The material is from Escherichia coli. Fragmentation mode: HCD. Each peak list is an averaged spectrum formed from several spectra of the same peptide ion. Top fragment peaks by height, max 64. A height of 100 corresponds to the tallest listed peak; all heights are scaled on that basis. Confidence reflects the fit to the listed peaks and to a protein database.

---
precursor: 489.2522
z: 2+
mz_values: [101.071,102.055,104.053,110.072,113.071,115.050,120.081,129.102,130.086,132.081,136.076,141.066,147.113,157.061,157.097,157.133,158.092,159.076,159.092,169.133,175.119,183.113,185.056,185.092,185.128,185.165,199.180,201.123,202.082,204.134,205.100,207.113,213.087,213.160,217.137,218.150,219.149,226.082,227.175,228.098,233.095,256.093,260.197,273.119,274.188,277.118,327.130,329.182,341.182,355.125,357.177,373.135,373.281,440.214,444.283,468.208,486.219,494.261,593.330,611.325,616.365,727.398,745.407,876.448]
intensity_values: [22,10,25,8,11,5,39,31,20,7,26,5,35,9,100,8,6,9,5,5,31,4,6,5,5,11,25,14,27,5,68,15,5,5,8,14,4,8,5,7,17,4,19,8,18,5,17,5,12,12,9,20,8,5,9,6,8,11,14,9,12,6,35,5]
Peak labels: 147.113 (y1+ +K); 260.197 (y2+ +L); 373.281 (y3+ +L); 616.365 (y5+ +NE); 745.407 (y6+ +E); 876.448 (y7+ +M); 233.095 (b2+ +TM); 129.102 (y1-H2O+); 130.086 (y1-NH3+); 727.398 (y6-H2O+); 205.100 (a2+); 355.125 (int(ENE-H2O)); 357.177 (int(NEL)); 373.135 (int(ENE)); 486.219 (int(ENEL)); 102.055 (immonium E); 104.053 (immonium M)
Assignment: TMENELLK
How sure: 0.99
PTMs: none
Calculated mass: 976.4899 Da